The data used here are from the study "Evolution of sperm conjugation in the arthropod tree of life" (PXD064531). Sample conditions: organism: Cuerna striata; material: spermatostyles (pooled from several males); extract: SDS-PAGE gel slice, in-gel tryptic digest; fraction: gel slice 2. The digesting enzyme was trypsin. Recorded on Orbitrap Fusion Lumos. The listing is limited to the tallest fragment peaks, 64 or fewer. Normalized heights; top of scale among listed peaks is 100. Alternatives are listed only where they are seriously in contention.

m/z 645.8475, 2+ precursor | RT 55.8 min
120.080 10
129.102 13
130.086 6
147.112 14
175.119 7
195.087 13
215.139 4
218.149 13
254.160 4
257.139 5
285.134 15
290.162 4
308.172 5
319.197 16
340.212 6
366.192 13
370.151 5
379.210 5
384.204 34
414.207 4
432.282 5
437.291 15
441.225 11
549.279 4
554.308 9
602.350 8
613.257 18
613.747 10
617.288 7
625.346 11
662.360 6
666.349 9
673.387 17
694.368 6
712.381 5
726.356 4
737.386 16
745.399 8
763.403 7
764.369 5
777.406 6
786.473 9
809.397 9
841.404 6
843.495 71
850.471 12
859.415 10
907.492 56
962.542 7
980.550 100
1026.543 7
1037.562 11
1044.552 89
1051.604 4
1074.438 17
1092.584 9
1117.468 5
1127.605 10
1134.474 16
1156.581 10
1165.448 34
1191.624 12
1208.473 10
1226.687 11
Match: VFHGLASM[+15.9949]ITAK
Confidence in the match: secure
Modified residues: oxidation on M8; Bonds covered: 11 of 11; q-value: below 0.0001; Precursor neutral mass: 1289.680 Da; Residues the ladder does not order: none
Ion assignments:
ion	m/z
Imm-F	120.080
y1-H2O	129.102
y1-NH3	130.086
y1	147.112
int HG	195.087
int IT	215.139
y2	218.149
int FH-CO	257.139
int FH	285.134
int HGL	308.172
y3	319.197
b3-H2O	366.192
int HGLA	379.210
b3	384.204
y4	432.282
b4	441.225
b5	554.308
y6-CH4SO	602.350
b6	625.346
y6	666.349
y7-CH4SO	673.387
b7-H2O	694.368
b7	712.381
y7	737.386
y8-CH4SO	786.473
b8-H2O	841.404
y9-CH4SO	843.495
y8	850.471
b8	859.415
y9	907.492
y10-CH4SO	980.550
y10-H2O	1026.543
y10	1044.552
y11	1191.624